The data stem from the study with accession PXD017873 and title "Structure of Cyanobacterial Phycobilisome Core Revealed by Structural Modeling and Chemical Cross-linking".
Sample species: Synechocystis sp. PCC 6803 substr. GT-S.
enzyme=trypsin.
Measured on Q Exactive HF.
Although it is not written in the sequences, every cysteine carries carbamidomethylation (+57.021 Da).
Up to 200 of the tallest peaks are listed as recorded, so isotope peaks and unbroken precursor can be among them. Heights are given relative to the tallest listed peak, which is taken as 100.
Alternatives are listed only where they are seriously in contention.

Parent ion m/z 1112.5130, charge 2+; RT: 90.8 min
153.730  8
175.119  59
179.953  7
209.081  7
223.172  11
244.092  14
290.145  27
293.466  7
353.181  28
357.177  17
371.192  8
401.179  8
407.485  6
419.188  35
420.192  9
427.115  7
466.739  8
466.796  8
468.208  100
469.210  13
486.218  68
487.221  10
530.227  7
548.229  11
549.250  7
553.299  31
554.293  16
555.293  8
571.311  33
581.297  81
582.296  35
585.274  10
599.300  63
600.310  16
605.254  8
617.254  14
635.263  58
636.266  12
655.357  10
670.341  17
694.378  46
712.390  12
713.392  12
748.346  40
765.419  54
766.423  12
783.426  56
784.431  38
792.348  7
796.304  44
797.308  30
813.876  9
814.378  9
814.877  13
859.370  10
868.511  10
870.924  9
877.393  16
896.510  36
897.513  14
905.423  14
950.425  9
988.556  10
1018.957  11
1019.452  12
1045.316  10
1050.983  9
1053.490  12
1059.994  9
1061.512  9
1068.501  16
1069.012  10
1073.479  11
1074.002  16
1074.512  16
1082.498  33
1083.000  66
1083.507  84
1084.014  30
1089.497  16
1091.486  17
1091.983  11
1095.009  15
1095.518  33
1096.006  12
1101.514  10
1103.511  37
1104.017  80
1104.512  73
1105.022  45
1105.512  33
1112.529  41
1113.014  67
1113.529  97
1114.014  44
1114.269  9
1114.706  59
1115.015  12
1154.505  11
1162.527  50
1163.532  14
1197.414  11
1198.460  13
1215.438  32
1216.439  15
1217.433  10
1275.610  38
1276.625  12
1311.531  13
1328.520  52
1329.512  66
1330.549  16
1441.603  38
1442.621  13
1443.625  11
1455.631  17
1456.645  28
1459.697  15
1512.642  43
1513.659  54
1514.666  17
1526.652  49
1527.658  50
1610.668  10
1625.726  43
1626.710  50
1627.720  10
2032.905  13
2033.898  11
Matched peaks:
ion	m/z
y1 +R	175.119
y2 +D	290.145
y3 +E	419.188
y4 +E	548.229
y5 +S	635.263
y6 +L	748.346
y7 +E	877.393
y8 +D[Cation:Fe]	1045.316
y10 +GL	1215.438
y11 +L	1328.520
y12 +I	1441.603
y13 +A	1512.642
y14 +I	1625.726
b3 +ELQ	371.192
b4 +D	486.218
b5 +I	599.300
b6 +I	712.390
b7 +A	783.426
b8 +I	896.510
y3-H2O	401.179
y4-H2O	530.227
y5-H2O	617.254
y7-H2O	859.370
y10-H2O	1197.414
b3-H2O	353.181
b4-H2O	468.208
b5-H2O	581.297
b6-H2O	694.378
b7-H2O	765.419
b18-NH3	2032.905
a5	571.311
a8	868.511
prec-H2O 2+	1103.511
internal QD	244.092
internal LQD	357.177
y3 isotope	420.192
b4-H2O isotope	469.210
b4 isotope	487.221
b5-H2O isotope	582.296
y5 isotope	636.266
b7-H2O isotope	766.423
b7 isotope	784.431
b8 isotope	897.513
prec-H2O 2+ isotope	1104.017
prec-H2O 2+ 2nd isotope	1104.512
prec-H2O 2+ 3rd isotope	1105.022
y10 isotope	1216.439
y10 2nd isotope	1217.433
y11 isotope	1329.512
b18-NH3 isotope	2033.898
Sequences that fit:
1. ELQDIIAILGLDELSEEDR, carrying an iron(III) ion in place of three protons (+52.911 Da) at an undetermined site | 90%
Species: Synechocystis sp.